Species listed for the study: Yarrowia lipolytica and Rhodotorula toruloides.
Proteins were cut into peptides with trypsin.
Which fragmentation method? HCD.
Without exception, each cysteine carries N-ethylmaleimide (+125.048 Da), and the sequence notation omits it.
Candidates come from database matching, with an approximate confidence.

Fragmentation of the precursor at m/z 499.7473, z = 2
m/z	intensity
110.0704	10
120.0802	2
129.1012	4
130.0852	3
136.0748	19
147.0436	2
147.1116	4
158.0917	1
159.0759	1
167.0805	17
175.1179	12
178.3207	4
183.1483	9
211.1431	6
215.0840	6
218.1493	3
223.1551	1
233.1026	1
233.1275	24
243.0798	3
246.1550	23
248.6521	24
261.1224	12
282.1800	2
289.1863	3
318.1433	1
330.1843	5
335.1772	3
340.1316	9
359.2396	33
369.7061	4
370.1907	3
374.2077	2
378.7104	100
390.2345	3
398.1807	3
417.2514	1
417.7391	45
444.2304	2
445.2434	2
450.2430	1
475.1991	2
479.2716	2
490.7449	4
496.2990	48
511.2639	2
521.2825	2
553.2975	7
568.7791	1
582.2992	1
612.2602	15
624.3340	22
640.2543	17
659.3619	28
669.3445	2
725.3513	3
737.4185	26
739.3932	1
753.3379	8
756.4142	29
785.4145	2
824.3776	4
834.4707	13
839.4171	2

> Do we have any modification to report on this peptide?
Yes, it bears cyclisation to pyroglutamate on the N-terminus.

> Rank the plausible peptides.
1. [Gln->pyro-Glu]-QMPYHIAR (0.99)

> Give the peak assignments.
110.0704: imm H, 136.0748: imm Y, 158.0917: y1-NH3, 175.1179: y1, 215.0840: a2, 233.1275: int(PY-CO), 243.0798: b2, 246.1550: y2, 248.6521: y4++, 261.1224: int(PY), 330.1843: y5++, 340.1316: b3, 359.2396: y3, 378.7104: y6++, 398.1807: int(PYH), 444.2304: y7++, 479.2716: y4-NH3, 490.7449: precursor-H2O++, 496.2990: y4, 511.2639: int(PYHI), 582.2992: int(PYHIA), 612.2602: a5, 640.2543: b5, 659.3619: y5, 739.3932: y6-NH3, 753.3379: b6, 756.4142: y6, 824.3776: b7